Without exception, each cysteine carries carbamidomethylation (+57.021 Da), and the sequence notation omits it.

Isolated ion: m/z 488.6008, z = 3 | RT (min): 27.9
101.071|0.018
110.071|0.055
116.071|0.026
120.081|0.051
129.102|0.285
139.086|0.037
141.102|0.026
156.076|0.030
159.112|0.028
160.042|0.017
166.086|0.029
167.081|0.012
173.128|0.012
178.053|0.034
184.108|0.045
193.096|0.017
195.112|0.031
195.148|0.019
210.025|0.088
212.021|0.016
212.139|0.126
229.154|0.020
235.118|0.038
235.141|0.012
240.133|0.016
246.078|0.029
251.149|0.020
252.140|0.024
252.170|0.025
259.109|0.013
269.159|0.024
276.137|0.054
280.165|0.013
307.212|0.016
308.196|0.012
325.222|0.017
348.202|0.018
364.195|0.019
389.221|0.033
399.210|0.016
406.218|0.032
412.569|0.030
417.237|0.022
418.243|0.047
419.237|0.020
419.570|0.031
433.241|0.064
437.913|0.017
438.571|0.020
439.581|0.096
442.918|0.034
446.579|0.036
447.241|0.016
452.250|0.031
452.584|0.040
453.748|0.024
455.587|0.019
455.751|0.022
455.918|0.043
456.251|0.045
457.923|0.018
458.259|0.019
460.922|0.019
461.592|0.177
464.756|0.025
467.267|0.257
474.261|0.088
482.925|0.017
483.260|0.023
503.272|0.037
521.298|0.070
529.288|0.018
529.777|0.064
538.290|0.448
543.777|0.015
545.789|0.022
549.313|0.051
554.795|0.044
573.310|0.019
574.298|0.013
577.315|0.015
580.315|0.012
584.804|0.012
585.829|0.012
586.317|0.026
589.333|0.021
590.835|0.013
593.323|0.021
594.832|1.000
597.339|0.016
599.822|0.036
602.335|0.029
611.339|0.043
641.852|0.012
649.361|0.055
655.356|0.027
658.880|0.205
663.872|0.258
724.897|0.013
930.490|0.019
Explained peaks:
ion	m/z
Q immonium	101.071
F immonium	120.081
y1	166.086
b3++	195.112
b2-CH4SO	212.139
b2-NH3	259.109
b2	276.137
b3-CH4SO	325.222
b3	389.221
int(NQR)	399.210
y7++	417.237
y3-NH3	418.243
parent-CH4SO+++	467.267
y8++	474.261
parent-NH3+++	482.925
parent-NH3+++ M+1	483.260
y9-NH3++	529.777
y9++	538.290
y5	549.313
b10-NH3++	584.804
y10-NH3++	586.317
y10++	594.832
y11++	658.880
y8-NH3	930.490
Rank 1: M[Oxidation]KLQNQRGGRIF (prob. 99%)
PTMs: oxidation on M1; Calculated monoisotopic mass: 1462.7827 Da; Precursor error: -1.5 ppm; Cleavages seen: 7 of 11; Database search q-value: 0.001; Protein match: Ferritin heavy chain (FTH1, P02794); Measured neutral mass: 1462.781 Da; Residues whose order the peaks leave open: Q6-R7, G8-I11

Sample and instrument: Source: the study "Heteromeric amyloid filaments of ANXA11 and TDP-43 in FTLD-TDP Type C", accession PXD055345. Biological source: Homo sapiens. Conditions of this sample: material: prefrontal cortex, sarkosyl-insoluble filament extract; clinical group: FTLD-TDP type C; extract: sarkosyl-insoluble, chymotrypsin digest; fraction: 1. The digesting enzyme was chymotrypsin. Instrument and fragmentation method: Q Exactive Plus, HCD.